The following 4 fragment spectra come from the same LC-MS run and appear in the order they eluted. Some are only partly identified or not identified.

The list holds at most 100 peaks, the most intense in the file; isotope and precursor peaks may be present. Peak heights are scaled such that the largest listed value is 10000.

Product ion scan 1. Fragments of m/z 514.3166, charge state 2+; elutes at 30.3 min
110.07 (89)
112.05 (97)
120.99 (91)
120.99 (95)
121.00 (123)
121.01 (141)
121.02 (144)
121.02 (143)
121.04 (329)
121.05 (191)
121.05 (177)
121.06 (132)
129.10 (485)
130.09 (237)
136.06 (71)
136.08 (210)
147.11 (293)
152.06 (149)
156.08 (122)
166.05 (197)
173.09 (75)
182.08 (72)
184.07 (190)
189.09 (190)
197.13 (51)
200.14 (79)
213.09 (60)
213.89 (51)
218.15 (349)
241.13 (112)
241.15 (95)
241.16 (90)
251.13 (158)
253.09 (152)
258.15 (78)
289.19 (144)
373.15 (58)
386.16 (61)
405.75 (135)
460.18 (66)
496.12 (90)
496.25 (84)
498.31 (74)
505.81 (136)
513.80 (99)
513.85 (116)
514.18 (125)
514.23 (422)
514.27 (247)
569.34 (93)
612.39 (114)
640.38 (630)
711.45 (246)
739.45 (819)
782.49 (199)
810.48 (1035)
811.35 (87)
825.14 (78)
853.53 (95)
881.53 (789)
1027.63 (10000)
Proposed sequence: RVLEAAVAAK
Probability: 90%
Calculated monoisotopic mass: 1026.6186 Da
Cleavages seen: 6 of 9
Measured neutral mass: 1026.619 Da
Annotated peaks: 1027.63 parent, 810.48 b(8), 739.45 b(7), 881.53 b(9), 640.38 b(6), 129.10 y(1)-H2O, 218.15 y(2), 147.11 y(1), 711.45 a(7), 130.09 y(1)-NH3, 782.49 a(8), 289.19 y(3), 505.81 parent-NH3++, 405.75 b(8)++, 612.39 a(6), 853.53 a(9), 569.34 b(5), 200.14 y(2)-H2O, 498.31 b(4)

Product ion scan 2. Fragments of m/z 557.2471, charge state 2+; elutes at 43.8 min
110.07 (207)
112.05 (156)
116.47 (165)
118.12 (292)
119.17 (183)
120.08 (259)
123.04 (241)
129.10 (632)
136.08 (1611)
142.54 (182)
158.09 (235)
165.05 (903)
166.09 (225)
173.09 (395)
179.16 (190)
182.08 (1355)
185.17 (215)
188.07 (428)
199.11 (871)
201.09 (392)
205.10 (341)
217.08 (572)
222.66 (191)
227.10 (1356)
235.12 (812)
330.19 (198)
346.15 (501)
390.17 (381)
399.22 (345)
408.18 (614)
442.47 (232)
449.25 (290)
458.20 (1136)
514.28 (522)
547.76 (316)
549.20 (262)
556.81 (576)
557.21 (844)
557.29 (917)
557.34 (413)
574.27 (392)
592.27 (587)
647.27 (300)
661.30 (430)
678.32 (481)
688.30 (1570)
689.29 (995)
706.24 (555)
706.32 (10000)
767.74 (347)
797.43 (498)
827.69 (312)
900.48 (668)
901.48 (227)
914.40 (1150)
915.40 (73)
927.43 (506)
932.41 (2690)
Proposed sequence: HPEIDNPEY
Probability: 85%
Calculated monoisotopic mass: 1112.4775 Da
Cleavages seen: 4 of 8
Measured neutral mass: 1112.480 Da
Annotated peaks: 706.32 b(6), 932.41 b(8), 136.08 imm. Y, 688.30 b(6)-H2O, 227.10 internal-PE, 182.08 y(1), 914.40 b(8)-H2O, 458.20 b(8)-NH3++, 689.29 b(6)-NH3, 199.11 internal-PE-CO, 235.12 b(2), 408.18 y(3), 592.27 b(5), 346.15 b(3)-H2O, 678.32 a(6), 574.27 b(5)-H2O, 390.17 y(3)-H2O, 110.07 imm. H

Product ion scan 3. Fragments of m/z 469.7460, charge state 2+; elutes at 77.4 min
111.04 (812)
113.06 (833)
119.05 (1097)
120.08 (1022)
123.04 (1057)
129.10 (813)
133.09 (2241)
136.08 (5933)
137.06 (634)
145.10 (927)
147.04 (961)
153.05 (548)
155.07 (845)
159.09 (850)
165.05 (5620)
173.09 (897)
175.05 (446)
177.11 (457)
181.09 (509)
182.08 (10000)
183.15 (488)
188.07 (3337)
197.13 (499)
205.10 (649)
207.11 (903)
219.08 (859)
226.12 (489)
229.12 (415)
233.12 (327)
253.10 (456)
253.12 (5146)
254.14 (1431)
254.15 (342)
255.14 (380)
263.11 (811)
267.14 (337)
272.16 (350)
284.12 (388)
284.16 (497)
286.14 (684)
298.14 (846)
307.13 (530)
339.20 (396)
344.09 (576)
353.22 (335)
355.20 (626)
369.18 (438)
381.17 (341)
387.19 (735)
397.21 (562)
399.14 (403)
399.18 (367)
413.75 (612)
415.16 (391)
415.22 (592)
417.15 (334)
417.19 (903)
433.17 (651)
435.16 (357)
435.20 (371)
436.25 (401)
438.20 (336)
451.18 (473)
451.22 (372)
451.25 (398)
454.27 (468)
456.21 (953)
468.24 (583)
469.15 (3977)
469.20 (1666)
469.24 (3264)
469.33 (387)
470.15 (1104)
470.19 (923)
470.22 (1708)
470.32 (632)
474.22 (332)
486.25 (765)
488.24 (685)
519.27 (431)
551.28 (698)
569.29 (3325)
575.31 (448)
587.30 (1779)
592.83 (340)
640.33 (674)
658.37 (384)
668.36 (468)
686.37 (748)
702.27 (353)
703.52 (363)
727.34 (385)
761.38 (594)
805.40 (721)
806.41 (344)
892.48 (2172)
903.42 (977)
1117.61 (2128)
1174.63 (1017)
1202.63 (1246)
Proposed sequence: TAVDSLVAY
Probability: 95%
Calculated monoisotopic mass: 937.4757 Da
Cleavages seen: 7 of 8
Measured neutral mass: 937.477 Da
Annotated peaks: 182.08 y(1), 136.08 imm. Y, 253.12 y(2), 569.29 b(6)-H2O, 587.30 b(6), 456.21 b(5)-H2O, 145.10 a(2), 173.09 b(2), 686.37 b(7), 387.19 b(4), 286.14 internal-AVD, 415.22 internal-VDSL, 668.36 b(7)-H2O, 369.18 b(4)-H2O, 272.16 b(3), 254.15 b(3)-H2O, 474.22 b(5)

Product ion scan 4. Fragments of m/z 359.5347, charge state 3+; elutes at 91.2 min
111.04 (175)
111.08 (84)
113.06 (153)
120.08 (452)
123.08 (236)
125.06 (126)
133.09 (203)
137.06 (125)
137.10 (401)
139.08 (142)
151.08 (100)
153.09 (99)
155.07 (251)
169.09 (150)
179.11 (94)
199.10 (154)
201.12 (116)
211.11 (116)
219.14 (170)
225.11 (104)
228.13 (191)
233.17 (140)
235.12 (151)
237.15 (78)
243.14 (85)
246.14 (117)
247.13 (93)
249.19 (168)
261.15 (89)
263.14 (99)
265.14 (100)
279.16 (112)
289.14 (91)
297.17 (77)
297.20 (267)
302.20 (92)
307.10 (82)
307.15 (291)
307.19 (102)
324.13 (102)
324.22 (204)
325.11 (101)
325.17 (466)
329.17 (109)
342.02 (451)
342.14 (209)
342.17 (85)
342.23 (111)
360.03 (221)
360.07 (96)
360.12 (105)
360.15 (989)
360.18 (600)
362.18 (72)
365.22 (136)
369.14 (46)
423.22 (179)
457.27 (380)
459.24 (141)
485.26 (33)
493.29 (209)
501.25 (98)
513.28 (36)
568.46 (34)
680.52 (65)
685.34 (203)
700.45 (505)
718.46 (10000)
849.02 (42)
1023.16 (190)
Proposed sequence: none found
Measured neutral mass: 1075.582 Da

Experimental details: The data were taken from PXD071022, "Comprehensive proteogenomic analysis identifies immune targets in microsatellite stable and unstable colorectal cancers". The sample under study is from Homo sapiens. Sample conditions: material: primary tumor tissue (sigmoid colon); clinical group: colon adenocarcinoma; extract: HLA class I peptides (W6/32 immunoprecipitation). The peptides were not produced by a protease digestion step. The peptides were measured on Orbitrap Ascend.